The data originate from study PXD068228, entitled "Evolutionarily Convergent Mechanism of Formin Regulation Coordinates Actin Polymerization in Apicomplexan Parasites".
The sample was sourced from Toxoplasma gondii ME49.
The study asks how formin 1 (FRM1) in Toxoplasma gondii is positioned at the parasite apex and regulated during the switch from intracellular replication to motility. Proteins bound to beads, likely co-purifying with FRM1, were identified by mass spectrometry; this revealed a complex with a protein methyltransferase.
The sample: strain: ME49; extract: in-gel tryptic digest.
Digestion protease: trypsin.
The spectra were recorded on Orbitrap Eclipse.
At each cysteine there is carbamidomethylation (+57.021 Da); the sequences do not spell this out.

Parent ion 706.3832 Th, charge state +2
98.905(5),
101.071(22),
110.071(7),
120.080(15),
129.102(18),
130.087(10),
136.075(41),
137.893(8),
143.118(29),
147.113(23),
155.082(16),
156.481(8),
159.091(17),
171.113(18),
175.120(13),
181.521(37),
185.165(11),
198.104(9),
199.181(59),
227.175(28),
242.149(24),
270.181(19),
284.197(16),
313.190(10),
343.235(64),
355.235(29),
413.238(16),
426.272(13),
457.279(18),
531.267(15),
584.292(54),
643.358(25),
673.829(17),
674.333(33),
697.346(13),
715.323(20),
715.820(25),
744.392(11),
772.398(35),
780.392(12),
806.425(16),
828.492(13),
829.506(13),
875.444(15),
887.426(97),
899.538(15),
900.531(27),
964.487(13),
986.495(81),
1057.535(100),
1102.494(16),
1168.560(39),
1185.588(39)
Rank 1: LLQAVDEWNPVK (very strong)
PTMs: none
Elemental formula: C65H102N16O19
Calculated monoisotopic mass: 1410.7507 Da
Precursor mass error: +0.8 ppm
Matched intensity: 63%
Backbone bonds with an ion: 9 of 11
Measured neutral mass: 1410.752 Da
Stretches of unproven order: P10-V11
Peak assignments:
m/z 101.071: imm. Q
m/z 129.102: y1-18
m/z 130.087: y1-17
m/z 143.118: int(AV-28)
m/z 147.113: y1
m/z 159.091: imm. W
m/z 171.113: int(AV)
m/z 199.181: a2
m/z 227.175: b2
m/z 242.149: int(LQ)
m/z 313.190: int(LQA)
m/z 343.235: y3
m/z 355.235: b3
m/z 426.272: b4
m/z 457.279: y4
m/z 584.292: y10-18^2+
m/z 643.358: y5
m/z 772.398: y6
m/z 887.426: y7
m/z 986.495: y8
m/z 1057.535: y9
m/z 1168.560: y10-17
m/z 1185.588: y10